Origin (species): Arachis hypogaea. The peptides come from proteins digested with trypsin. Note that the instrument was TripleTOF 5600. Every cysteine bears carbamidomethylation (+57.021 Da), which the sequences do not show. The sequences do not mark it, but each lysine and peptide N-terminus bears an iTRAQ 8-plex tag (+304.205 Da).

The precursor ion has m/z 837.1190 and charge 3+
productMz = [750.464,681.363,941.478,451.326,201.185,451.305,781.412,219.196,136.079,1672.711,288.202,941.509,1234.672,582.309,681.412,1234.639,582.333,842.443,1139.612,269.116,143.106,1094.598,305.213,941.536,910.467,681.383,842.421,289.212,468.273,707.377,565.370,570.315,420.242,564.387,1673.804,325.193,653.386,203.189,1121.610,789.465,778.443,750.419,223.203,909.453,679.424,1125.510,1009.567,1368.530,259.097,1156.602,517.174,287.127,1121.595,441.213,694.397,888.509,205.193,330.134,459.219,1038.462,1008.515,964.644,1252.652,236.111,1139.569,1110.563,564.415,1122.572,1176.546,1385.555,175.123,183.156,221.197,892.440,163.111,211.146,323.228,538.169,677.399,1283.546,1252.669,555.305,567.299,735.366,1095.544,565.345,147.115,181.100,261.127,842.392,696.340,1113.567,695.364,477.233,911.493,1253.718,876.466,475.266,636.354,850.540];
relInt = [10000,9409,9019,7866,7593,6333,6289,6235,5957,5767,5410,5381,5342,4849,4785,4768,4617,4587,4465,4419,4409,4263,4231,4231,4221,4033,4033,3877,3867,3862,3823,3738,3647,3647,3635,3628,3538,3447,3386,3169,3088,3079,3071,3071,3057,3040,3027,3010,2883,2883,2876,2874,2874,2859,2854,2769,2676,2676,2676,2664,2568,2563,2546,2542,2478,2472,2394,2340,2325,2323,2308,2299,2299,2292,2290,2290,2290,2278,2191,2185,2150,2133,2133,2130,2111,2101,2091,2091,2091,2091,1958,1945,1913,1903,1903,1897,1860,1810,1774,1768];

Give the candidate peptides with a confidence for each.
* YNVPYPTLYALESENK, probability 99%

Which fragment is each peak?
451.326 y(1)
565.370 y(2)
694.397 y(3)
910.467 y(5)
1094.598 y(7)
681.363 y(15) 3+
468.273 b(1)
582.309 b(2)
681.383 b(3)
778.443 b(4)
941.509 b(5)
1139.612 b(7)
1252.669 b(8)
1121.595 b(7)-H2O
1122.572 b(7)-NH3
1234.672 b(8)-H2O
653.386 a(3)
305.213 tag ion